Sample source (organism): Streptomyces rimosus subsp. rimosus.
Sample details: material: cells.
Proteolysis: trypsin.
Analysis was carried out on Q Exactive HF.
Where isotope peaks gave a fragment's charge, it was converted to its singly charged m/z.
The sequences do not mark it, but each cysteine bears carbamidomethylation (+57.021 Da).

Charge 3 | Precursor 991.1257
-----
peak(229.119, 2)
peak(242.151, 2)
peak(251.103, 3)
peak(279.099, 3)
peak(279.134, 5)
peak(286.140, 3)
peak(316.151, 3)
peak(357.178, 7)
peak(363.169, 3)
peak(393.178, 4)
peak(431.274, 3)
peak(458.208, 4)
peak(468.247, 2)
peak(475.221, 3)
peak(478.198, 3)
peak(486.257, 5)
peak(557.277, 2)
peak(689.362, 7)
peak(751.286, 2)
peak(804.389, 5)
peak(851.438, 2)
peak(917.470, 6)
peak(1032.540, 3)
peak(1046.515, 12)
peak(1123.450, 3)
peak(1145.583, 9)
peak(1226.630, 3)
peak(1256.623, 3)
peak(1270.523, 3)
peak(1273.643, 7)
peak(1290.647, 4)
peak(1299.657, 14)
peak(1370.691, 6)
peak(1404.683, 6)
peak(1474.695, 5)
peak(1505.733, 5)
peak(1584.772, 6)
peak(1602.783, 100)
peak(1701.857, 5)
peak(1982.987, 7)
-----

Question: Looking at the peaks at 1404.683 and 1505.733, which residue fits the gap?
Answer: Subtraction gives 101.050, which matches the residue mass of threonine (T) (101.048).

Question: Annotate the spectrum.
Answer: y4 at 431.274, y6 at 689.362, y7 at 804.389, y8 at 917.470, y9 at 1046.515, y10 at 1145.583, y11 at 1273.643, y12 at 1404.683, y13 at 1505.733, y14 at 1602.783, y15 at 1701.857, y15(2+) at 851.438, b3 at 242.151, b4 at 357.178, b11 at 1123.450, b12 at 1270.523, y11-NH3 at 1256.623, y14-H2O at 1584.772, int. ID at 229.119, int. DY-CO at 251.103, int. DY at 279.099, int. GID at 286.140, int. TNF at 363.169, int. PTMQ at 458.208, int. DTNF at 478.198, int. PTMQV at 557.277

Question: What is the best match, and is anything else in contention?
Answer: AGIDYDSADTNFVPTMQVELDEEGARK
Probability: 99%